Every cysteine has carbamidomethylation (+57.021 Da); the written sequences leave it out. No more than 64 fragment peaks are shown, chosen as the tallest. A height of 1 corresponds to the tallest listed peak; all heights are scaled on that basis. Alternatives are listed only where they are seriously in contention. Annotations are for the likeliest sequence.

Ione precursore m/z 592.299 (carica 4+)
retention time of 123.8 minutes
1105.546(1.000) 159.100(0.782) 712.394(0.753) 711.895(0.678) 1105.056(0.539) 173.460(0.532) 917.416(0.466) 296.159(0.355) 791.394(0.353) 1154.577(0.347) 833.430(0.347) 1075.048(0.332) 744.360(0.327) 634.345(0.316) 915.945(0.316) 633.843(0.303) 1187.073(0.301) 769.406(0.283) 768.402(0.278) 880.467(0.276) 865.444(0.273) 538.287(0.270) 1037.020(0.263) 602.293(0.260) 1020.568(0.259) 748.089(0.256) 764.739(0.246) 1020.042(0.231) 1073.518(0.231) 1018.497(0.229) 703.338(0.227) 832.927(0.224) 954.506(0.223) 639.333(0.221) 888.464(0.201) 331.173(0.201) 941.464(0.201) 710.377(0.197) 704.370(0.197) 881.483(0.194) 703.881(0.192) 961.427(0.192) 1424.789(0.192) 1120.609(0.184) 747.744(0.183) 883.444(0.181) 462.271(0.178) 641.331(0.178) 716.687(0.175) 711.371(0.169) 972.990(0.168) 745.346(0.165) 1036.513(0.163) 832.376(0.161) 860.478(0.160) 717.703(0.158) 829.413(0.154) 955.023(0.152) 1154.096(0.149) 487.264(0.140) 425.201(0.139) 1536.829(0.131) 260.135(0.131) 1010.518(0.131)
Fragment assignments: z1 +R (159.100), z2 +H (296.159), z3 +E (425.201), z4 +L (538.287), z5 +T (639.333), z6 +A (710.377), z8 +LG (880.467), z12++ (703.881), z13++ +E (768.402), z14++ +E (832.927), z15++ +T (883.444), c5 (487.264), c6 +D (602.293), c7 +T (703.338), c8 +E (832.376), c9 +E (961.427), c13++ (744.360), c15++ +LG (829.413), c19++ (1036.513), c20++ +H (1105.056), z8+H (881.483), z14++ isotope (833.430), c19++ isotope (1037.020)
Putative peptide: FAPGPDTEERLQELGATLEHR 0.99
Mods: none; Elemental formula: C102H160N30O35; Calculated monoisotopic mass: 2365.1662 Da; Share of listed intensity explained: 35%; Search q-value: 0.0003

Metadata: The sample originates from Mus musculus. The sample: run type: fraction series; strain: C57BL/6; material: hippocampus; extract: synaptosome fraction; treatment: DSSO cross-linking; fraction: SCX fraction 17. Enzymatic digestion was performed using trypsin. Instrument and fragmentation method: LTQ Orbitrap Elite, ETD.